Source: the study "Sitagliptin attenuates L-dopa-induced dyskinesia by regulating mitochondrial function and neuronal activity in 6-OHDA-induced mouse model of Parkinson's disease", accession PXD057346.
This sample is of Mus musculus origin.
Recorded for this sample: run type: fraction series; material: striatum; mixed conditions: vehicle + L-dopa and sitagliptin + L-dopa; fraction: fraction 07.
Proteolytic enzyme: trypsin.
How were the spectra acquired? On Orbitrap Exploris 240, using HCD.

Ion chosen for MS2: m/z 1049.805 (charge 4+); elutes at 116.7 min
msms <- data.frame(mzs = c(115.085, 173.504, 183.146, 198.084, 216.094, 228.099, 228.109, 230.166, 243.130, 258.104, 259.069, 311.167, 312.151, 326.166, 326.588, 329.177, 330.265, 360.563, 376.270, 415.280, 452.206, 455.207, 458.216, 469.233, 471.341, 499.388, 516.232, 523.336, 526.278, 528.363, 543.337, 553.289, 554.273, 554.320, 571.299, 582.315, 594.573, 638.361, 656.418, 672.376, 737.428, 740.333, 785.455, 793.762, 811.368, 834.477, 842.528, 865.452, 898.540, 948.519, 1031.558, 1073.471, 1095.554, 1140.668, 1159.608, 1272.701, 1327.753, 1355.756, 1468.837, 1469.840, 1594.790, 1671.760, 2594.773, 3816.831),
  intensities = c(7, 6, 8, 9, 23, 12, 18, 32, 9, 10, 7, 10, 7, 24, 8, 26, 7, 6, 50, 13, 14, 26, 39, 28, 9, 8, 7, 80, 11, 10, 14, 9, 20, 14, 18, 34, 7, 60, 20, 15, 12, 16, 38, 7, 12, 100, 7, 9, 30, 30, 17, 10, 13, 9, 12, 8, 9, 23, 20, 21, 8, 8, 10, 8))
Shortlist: {"NTLEILEQGK(tmt)IPGSINIPLDEVGEALQM(ox)NPVDFK(tmt)": "highly likely, 90%"}
PTMs: a TMT 6/10/11-plex tag on K10, oxidation on M28 and a TMT 6/10/11-plex tag on K34; Explained intensity: 73%; Organism: Mus musculus; Neutral mass: 4195.191 Da
Assigned peaks: 376.270 [y1] | 523.336 [y2] | 638.361 [y3] | 737.428 [y4] | 834.477 [y5] | 948.519 [y6] | 1095.554 [y7] | 216.094 [b2] | 329.177 [b3] | 458.216 [b4] | 571.299 [b5] | 1355.756 [b10] | 1468.837 [b11] | 1031.558 [y7-CH4SO] | 1159.608 [y8-CH4SO] | 1272.701 [y9-CH4SO] | 198.084 [b2-H2O] | 311.167 [b3-H2O] | 312.151 [b3-NH3] | 553.289 [b5-H2O] | 554.273 [b5-NH3] | 1327.753 [a10] | 243.130 [internal-LE] | 258.104 [internal-EQ] | 326.166 [internal-PLD] | 415.280 [internal-GK(tmt)] | 455.207 [internal-PLDE] | 469.233 [internal-PGSIN] | 471.341 [internal-K(tmt)I] | 528.363 [internal-GK(tmt)I] | 543.337 [internal-QGK(tmt)] | 582.315 [internal-PGSINI] | 656.418 [internal-QGK(tmt)I] | 672.376 [internal-EQGK(tmt)] | 230.166 [tag ion] | 1469.840 [b11 isotope]